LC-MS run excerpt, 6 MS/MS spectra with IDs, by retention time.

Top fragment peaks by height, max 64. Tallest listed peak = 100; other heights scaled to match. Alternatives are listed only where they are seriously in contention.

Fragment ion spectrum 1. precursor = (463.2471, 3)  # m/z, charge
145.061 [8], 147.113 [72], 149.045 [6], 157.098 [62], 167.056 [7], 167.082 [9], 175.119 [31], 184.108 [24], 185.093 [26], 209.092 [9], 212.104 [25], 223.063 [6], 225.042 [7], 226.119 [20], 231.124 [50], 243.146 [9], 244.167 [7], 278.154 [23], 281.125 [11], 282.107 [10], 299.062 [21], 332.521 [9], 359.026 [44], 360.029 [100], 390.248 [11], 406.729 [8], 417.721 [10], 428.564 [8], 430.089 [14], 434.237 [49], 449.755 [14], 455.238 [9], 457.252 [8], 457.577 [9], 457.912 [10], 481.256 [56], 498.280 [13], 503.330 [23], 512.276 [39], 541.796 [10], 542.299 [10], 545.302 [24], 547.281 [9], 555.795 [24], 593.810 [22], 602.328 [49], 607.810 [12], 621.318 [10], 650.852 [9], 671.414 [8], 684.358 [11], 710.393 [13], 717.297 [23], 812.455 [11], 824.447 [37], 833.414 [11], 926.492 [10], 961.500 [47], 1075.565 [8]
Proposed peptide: SPNKHNRLYMK - confident, 99%
Precursor mass error: +0.3 ppm
Bonds covered: 8 of 10
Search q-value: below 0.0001
Marked peaks:
145.061 [8] <unassigned>, 147.113 [72] <y1>, 149.045 [6] <unassigned>, 157.098 [62] <a2>, 167.056 [7] <unassigned>, 167.082 [9] <b2-H2O>, 175.119 [31] <unassigned>, 184.108 [24] <int(PN-CO)>, 185.093 [26] <b2>, 209.092 [9] <unassigned>, 212.104 [25] <int(PN)>, 223.063 [6] <unassigned>, 225.042 [7] <unassigned>, 226.119 [20] <unassigned>, 231.124 [50] <unassigned>, 243.146 [9] <int(NK)>, 244.167 [7] <unassigned>, 278.154 [23] <y2>, 281.125 [11] <b3-H2O>, 282.107 [10] <b3-NH3>, 299.062 [21] <unassigned>, 332.521 [9] <unassigned>, 359.026 [44] <unassigned>, 360.029 [100] <unassigned>, 390.248 [11] <unassigned>, 406.729 [8] <unassigned>, 417.721 [10] <b7²⁺>, 428.564 [8] <unassigned>, 430.089 [14] <unassigned>, 434.237 [49] <y10³⁺>, 449.755 [14] <unassigned>, 455.238 [9] <unassigned>, 457.252 [8] <unassigned>, 457.577 [9] <p-NH3³⁺>, 457.912 [10] <p-NH3³⁺ isotope>, 481.256 [56] <y7²⁺>, 498.280 [13] <unassigned>, 503.330 [23] <unassigned>, 512.276 [39] <unassigned>, 541.796 [10] <unassigned>, 542.299 [10] <unassigned>, 545.302 [24] <y8²⁺>, 547.281 [9] <b9-NH3²⁺>, 555.795 [24] <b9²⁺>, 593.810 [22] <y9-NH3²⁺>, 602.328 [49] <y9²⁺>, 607.810 [12] <unassigned>, 621.318 [10] <b10²⁺>, 650.852 [9] <y10²⁺>, 671.414 [8] <unassigned>, 684.358 [11] <unassigned>, 710.393 [13] <unassigned>, 717.297 [23] <unassigned>, 812.455 [11] <unassigned>, 824.447 [37] <y6>, 833.414 [11] <unassigned>, 926.492 [10] <unassigned>, 961.500 [47] <y7>, 1075.565 [8] <unassigned>

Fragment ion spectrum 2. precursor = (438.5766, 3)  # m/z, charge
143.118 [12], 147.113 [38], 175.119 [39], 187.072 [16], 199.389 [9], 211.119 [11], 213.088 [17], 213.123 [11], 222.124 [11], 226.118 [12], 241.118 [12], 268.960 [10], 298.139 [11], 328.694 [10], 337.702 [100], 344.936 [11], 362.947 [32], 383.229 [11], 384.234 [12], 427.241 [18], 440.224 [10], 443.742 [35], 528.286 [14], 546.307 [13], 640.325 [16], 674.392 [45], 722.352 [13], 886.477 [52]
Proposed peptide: KEGIPDARQATK - fairly confident, 90%
Precursor mass error: -1.5 ppm
Bonds covered: 3 of 11
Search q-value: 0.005
Marked peaks:
143.118 [12] <unassigned>, 147.113 [38] <y1>, 175.119 [39] <unassigned>, 187.072 [16] <int(EG)>, 199.389 [9] <unassigned>, 211.119 [11] <unassigned>, 213.088 [17] <int(PD)>, 213.123 [11] <unassigned>, 222.124 [11] <unassigned>, 226.118 [12] <unassigned>, 241.118 [12] <b2-NH3>, 268.960 [10] <unassigned>, 298.139 [11] <b3-NH3>, 328.694 [10] <y6-H2O²⁺>, 337.702 [100] <y6²⁺>, 344.936 [11] <unassigned>, 362.947 [32] <unassigned>, 383.229 [11] <unassigned>, 384.234 [12] <unassigned>, 427.241 [18] <int(ARQA)>, 440.224 [10] <int(PDAR)>, 443.742 [35] <y8²⁺>, 528.286 [14] <unassigned>, 546.307 [13] <unassigned>, 640.325 [16] <b6>, 674.392 [45] <y6>, 722.352 [13] <unassigned>, 886.477 [52] <y8>

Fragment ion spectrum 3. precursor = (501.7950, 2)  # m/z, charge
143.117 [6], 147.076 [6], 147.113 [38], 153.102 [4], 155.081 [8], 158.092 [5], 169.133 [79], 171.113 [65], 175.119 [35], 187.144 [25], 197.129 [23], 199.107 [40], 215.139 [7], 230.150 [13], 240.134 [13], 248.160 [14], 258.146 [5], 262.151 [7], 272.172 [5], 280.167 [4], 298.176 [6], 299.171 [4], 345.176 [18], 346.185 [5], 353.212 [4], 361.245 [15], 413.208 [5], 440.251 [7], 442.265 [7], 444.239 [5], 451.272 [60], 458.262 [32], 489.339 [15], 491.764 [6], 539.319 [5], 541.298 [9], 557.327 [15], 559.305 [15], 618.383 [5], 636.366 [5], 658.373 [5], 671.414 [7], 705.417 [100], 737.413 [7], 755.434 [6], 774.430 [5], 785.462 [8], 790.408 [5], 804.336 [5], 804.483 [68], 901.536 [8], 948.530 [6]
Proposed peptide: TPVSEKITK - confident, 99%
Precursor mass error: -0.3 ppm
Bonds covered: 8 of 8
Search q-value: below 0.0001
Marked peaks:
143.117 [6] <unassigned>, 147.076 [6] <unassigned>, 147.113 [38] <y1>, 153.102 [4] <unassigned>, 155.081 [8] <unassigned>, 158.092 [5] <unassigned>, 169.133 [79] <int(PV-CO)>, 171.113 [65] <a2>, 175.119 [35] <unassigned>, 187.144 [25] <int(IT-CO)>, 197.129 [23] <int(PV)>, 199.107 [40] <b2>, 215.139 [7] <int(IT)>, 230.150 [13] <y2-H2O>, 240.134 [13] <int(EK-H2O)>, 248.160 [14] <y2>, 258.146 [5] <int(EK)>, 262.151 [7] <unassigned>, 272.172 [5] <unassigned>, 280.167 [4] <b3-H2O>, 298.176 [6] <b3>, 299.171 [4] <unassigned>, 345.176 [18] <int(SEK)>, 346.185 [5] <unassigned>, 353.212 [4] <y6²⁺>, 361.245 [15] <y3>, 413.208 [5] <unassigned>, 440.251 [7] <unassigned>, 442.265 [7] <y8-H2O²⁺>, 444.239 [5] <unassigned>, 451.272 [60] <y8²⁺>, 458.262 [32] <int(SEKI)>, 489.339 [15] <y4>, 491.764 [6] <unassigned>, 539.319 [5] <unassigned>, 541.298 [9] <int(PVSEK)>, 557.327 [15] <unassigned>, 559.305 [15] <unassigned>, 618.383 [5] <y5>, 636.366 [5] <unassigned>, 658.373 [5] <unassigned>, 671.414 [7] <unassigned>, 705.417 [100] <y6>, 737.413 [7] <b7-H2O>, 755.434 [6] <b7>, 774.430 [5] <unassigned>, 785.462 [8] <unassigned>, 790.408 [5] <unassigned>, 804.336 [5] <unassigned>, 804.483 [68] <y7>, 901.536 [8] <y8>, 948.530 [6] <unassigned>

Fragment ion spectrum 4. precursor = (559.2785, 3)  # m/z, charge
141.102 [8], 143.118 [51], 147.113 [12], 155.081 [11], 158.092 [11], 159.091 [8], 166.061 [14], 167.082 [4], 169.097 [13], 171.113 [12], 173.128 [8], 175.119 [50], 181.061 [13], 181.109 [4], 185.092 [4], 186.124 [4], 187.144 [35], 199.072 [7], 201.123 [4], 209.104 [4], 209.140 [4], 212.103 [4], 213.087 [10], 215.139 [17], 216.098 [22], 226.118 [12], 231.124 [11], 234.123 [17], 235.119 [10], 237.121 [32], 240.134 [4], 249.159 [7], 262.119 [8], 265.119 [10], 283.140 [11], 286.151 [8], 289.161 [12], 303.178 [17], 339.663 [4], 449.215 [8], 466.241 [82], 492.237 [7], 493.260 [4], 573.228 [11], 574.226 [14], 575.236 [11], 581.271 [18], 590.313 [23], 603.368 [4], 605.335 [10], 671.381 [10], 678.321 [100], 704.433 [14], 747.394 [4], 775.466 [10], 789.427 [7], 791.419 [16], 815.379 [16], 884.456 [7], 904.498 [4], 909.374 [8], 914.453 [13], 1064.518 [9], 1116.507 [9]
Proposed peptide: AVKNFSDVHPDYGAR - confident, 99%
Precursor mass error: +1.3 ppm
Bonds covered: 9 of 14
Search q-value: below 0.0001
Marked peaks:
141.102 [8] <b3-H2O²⁺>, 143.118 [51] <a2>, 147.113 [12] <unassigned>, 155.081 [11] <unassigned>, 158.092 [11] <y1-NH3>, 159.091 [8] <unassigned>, 166.061 [14] <unassigned>, 167.082 [4] <unassigned>, 169.097 [13] <unassigned>, 171.113 [12] <b2>, 173.128 [8] <unassigned>, 175.119 [50] <y1>, 181.061 [13] <unassigned>, 181.109 [4] <unassigned>, 185.092 [4] <int(PD-CO)>, 186.124 [4] <unassigned>, 187.144 [35] <unassigned>, 199.072 [7] <unassigned>, 201.123 [4] <unassigned>, 209.104 [4] <unassigned>, 209.140 [4] <unassigned>, 212.103 [4] <unassigned>, 213.087 [10] <int(PD)>, 215.139 [17] <unassigned>, 216.098 [22] <unassigned>, 226.118 [12] <unassigned>, 231.124 [11] <unassigned>, 234.123 [17] <int(NF-CO)>, 235.119 [10] <int(HP)>, 237.121 [32] <unassigned>, 240.134 [4] <unassigned>, 249.159 [7] <unassigned>, 262.119 [8] <int(NF)>, 265.119 [10] <unassigned>, 283.140 [11] <unassigned>, 286.151 [8] <y3-NH3>, 289.161 [12] <unassigned>, 303.178 [17] <y3>, 339.663 [4] <y6²⁺>, 449.215 [8] <y4-NH3>, 466.241 [82] <y4>, 492.237 [7] <unassigned>, 493.260 [4] <unassigned>, 573.228 [11] <unassigned>, 574.226 [14] <unassigned>, 575.236 [11] <unassigned>, 581.271 [18] <y5>, 590.313 [23] <unassigned>, 603.368 [4] <unassigned>, 605.335 [10] <unassigned>, 671.381 [10] <unassigned>, 678.321 [100] <y6>, 704.433 [14] <unassigned>, 747.394 [4] <unassigned>, 775.466 [10] <unassigned>, 789.427 [7] <unassigned>, 791.419 [16] <unassigned>, 815.379 [16] <y7>, 884.456 [7] <unassigned>, 904.498 [4] <unassigned>, 909.374 [8] <unassigned>, 914.453 [13] <y8>, 1064.518 [9] <unassigned>, 1116.507 [9] <y10>

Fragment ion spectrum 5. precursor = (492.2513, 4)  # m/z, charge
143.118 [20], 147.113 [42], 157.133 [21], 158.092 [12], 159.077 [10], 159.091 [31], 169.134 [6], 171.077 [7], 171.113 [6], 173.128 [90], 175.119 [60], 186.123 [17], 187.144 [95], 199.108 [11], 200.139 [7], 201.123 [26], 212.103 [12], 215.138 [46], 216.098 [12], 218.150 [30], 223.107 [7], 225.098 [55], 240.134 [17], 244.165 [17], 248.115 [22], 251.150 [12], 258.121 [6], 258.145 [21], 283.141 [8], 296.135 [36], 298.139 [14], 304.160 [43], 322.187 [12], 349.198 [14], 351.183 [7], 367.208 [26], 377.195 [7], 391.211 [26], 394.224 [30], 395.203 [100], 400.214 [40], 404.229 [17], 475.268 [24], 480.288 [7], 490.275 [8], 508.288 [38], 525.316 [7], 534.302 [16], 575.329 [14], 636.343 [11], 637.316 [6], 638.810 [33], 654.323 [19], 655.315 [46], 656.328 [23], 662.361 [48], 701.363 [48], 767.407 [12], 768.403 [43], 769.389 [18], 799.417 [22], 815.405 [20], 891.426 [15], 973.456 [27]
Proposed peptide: HSAVLQNTDGKNPEAWAK - confident, 99%
Precursor mass error: +2.9 ppm
Bonds covered: 11 of 17
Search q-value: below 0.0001
Marked peaks:
143.118 [20] <unassigned>, 147.113 [42] <y1>, 157.133 [21] <unassigned>, 158.092 [12] <unassigned>, 159.077 [10] <unassigned>, 159.091 [31] <imm. W>, 169.134 [6] <unassigned>, 171.077 [7] <unassigned>, 171.113 [6] <unassigned>, 173.128 [90] <unassigned>, 175.119 [60] <unassigned>, 186.123 [17] <unassigned>, 187.144 [95] <unassigned>, 199.108 [11] <unassigned>, 200.139 [7] <y2-H2O>, 201.123 [26] <y2-NH3>, 212.103 [12] <unassigned>, 215.138 [46] <unassigned>, 216.098 [12] <unassigned>, 218.150 [30] <y2>, 223.107 [7] <unassigned>, 225.098 [55] <b2>, 240.134 [17] <int(SAV-H2O)>, 244.165 [17] <unassigned>, 248.115 [22] <unassigned>, 251.150 [12] <unassigned>, 258.121 [6] <unassigned>, 258.145 [21] <int(SAV)>, 283.141 [8] <unassigned>, 296.135 [36] <b3>, 298.139 [14] <int(PEA)>, 304.160 [43] <unassigned>, 322.187 [12] <unassigned>, 349.198 [14] <unassigned>, 351.183 [7] <y6²⁺>, 367.208 [26] <a4>, 377.195 [7] <b4-H2O>, 391.211 [26] <unassigned>, 394.224 [30] <unassigned>, 395.203 [100] <b4>, 400.214 [40] <unassigned>, 404.229 [17] <y3>, 475.268 [24] <y4>, 480.288 [7] <unassigned>, 490.275 [8] <b5-H2O>, 508.288 [38] <b5>, 525.316 [7] <unassigned>, 534.302 [16] <unassigned>, 575.329 [14] <unassigned>, 636.343 [11] <b6>, 637.316 [6] <unassigned>, 638.810 [33] <unassigned>, 654.323 [19] <unassigned>, 655.315 [46] <unassigned>, 656.328 [23] <unassigned>, 662.361 [48] <unassigned>, 701.363 [48] <y6>, 767.407 [12] <unassigned>, 768.403 [43] <unassigned>, 769.389 [18] <unassigned>, 799.417 [22] <unassigned>, 815.405 [20] <y7>, 891.426 [15] <unassigned>, 973.456 [27] <unassigned>

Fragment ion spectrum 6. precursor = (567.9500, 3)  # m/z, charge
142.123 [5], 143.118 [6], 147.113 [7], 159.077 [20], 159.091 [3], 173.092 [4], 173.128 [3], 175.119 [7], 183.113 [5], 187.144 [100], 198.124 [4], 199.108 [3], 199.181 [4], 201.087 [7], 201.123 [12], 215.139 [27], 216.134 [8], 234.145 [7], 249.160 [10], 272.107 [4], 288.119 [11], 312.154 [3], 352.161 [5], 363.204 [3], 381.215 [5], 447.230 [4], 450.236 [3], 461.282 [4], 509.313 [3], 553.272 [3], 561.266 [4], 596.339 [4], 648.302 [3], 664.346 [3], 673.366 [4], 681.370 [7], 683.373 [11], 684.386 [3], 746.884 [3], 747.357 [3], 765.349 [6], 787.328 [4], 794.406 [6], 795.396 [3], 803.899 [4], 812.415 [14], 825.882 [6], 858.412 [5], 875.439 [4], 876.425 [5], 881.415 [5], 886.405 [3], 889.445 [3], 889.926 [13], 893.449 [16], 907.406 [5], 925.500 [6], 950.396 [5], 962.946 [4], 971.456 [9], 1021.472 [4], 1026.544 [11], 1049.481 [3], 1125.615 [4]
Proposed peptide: TGMSAEVTIESSKFSK - confident, 99%
Precursor mass error: -0.5 ppm
Bonds covered: 11 of 15
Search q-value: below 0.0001
Marked peaks:
142.123 [5] <unassigned>, 143.118 [6] <unassigned>, 147.113 [7] <y1>, 159.077 [20] <b2>, 159.091 [3] <unassigned>, 173.092 [4] <unassigned>, 173.128 [3] <unassigned>, 175.119 [7] <unassigned>, 183.113 [5] <unassigned>, 187.144 [100] <unassigned>, 198.124 [4] <unassigned>, 199.108 [3] <unassigned>, 199.181 [4] <unassigned>, 201.087 [7] <unassigned>, 201.123 [12] <unassigned>, 215.139 [27] <unassigned>, 216.134 [8] <y2-H2O>, 234.145 [7] <y2>, 249.160 [10] <unassigned>, 272.107 [4] <b3-H2O>, 288.119 [11] <int(SAE)>, 312.154 [3] <unassigned>, 352.161 [5] <unassigned>, 363.204 [3] <y3-H2O>, 381.215 [5] <y3>, 447.230 [4] <unassigned>, 450.236 [3] <int(SSKF)>, 461.282 [4] <unassigned>, 509.313 [3] <y4>, 553.272 [3] <unassigned>, 561.266 [4] <unassigned>, 596.339 [4] <y5>, 648.302 [3] <unassigned>, 664.346 [3] <unassigned>, 673.366 [4] <unassigned>, 681.370 [7] <unassigned>, 683.373 [11] <y6>, 684.386 [3] <unassigned>, 746.884 [3] <unassigned>, 747.357 [3] <unassigned>, 765.349 [6] <unassigned>, 787.328 [4] <unassigned>, 794.406 [6] <y7-H2O>, 795.396 [3] <y7-NH3>, 803.899 [4] <unassigned>, 812.415 [14] <y7>, 825.882 [6] <unassigned>, 858.412 [5] <unassigned>, 875.439 [4] <unassigned>, 876.425 [5] <unassigned>, 881.415 [5] <unassigned>, 886.405 [3] <unassigned>, 889.445 [3] <unassigned>, 889.926 [13] <unassigned>, 893.449 [16] <unassigned>, 907.406 [5] <unassigned>, 925.500 [6] <y8>, 950.396 [5] <unassigned>, 962.946 [4] <unassigned>, 971.456 [9] <unassigned>, 1021.472 [4] <unassigned>, 1026.544 [11] <y9>, 1049.481 [3] <unassigned>, 1125.615 [4] <y10>

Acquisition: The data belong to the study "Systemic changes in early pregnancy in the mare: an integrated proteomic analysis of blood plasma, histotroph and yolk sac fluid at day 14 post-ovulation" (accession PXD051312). Origin (species): Equus caballus. Peptides were produced with trypsin as the protease. Fragmentation | HCD.